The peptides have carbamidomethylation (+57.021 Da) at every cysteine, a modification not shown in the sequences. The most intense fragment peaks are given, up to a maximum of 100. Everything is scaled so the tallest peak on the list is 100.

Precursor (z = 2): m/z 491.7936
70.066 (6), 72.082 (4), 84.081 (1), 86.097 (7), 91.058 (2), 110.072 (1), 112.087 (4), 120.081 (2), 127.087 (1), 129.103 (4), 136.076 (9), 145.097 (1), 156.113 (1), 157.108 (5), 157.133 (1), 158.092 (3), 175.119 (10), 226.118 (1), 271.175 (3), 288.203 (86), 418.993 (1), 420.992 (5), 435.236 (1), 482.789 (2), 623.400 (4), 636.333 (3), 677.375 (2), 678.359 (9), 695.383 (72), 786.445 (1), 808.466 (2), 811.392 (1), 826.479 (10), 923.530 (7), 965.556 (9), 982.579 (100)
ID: RPVNLDLR (medium, 80%); RPVNLDIR (very low, 10%)
Leucine and isoleucine cannot be told apart here.
Neutral mass: 981.573 Da
Peak identities for the leading candidate:
parent 982.579
y2 288.203
b6 695.383
y1 175.119
y7 826.479
b6-17 678.359
imm(L/I) 86.097
imm(P) 70.066
y1-18 157.108
imm(V) 72.082
imm(R-17) 112.087
y2-17 271.175
y1-17 158.092
parent-18^2+ 482.789
b7 808.466
b6-18 677.375

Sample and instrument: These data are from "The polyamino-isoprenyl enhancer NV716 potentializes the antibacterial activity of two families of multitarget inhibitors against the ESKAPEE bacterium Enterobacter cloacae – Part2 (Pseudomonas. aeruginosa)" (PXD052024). The sample material stems from Pseudomonas aeruginosa BWHPSA046. Lysate (1 mg/mL) incubated with CyC32yne 200 µM or DMSO overnight; click reaction with desthiobiotin-PEG3-azide; acetone precipitation; streptavidin enrichment; in-gel trypsin digestion; nanoLC-MS/MS on Q Exactive Plus (HCD). Sample details: strain: PAO1; material: total cell lysate; extract: streptavidin enrichment of desthiobiotin-clicked proteins. Protease for the digest: trypsin. Note that the instrument was Q Exactive Plus. Multiply charged fragments may be listed at their singly charged m/z, since the data were charge-deconvoluted.